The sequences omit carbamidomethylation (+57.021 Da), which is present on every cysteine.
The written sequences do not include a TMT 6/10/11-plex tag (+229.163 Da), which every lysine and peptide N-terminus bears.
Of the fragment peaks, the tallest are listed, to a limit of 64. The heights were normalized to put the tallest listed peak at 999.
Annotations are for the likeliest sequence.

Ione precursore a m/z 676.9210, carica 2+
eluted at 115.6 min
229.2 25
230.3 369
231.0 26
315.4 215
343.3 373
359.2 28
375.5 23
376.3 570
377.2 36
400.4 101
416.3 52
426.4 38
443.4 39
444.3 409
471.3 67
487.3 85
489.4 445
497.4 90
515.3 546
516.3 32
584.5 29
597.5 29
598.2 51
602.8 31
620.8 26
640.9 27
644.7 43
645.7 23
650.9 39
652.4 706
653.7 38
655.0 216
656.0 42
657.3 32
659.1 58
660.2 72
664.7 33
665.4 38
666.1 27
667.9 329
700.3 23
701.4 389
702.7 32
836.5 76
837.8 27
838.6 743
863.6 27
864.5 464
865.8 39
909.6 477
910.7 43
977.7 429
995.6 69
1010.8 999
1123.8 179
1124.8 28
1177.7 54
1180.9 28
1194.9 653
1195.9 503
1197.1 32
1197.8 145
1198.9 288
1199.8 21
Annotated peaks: y1 376.3 | y2 489.4 | y3 652.4 | y4 838.6 | y5 909.6 | y6 1010.8 | b1 343.3 | b2 444.3 | b3 515.3 | b4 701.4 | b5 864.5 | y1-NH3 359.2 | y2-H2O 471.3 | b2-H2O 426.4 | b3-H2O 497.4 | a1 315.4 | a2 416.3 | a3 487.3 | precursor-H2O²⁺ 667.9 | y1 iso1 377.2 | b3 iso1 516.3 | y5 iso1 910.7
Top candidate: LTAWYIK, 99%
Monoisotopic mass: 1351.8270 Da; Mass error: +0.4 ppm; Source protein: F-box domain-containing protein (PAPYR_180, A0ABQ8UV29); Order taken from the database: none

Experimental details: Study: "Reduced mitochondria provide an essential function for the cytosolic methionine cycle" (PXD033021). organism=Paratrimastix pyriformis. The sample: material: cells; tmt channels: differential centrifugation subcellular fractions (LOPIT). Peptides were produced with trypsin as the protease. Instrument: Orbitrap Fusion, CID. The fragment scans are low resolution (about ±0.5 m/z).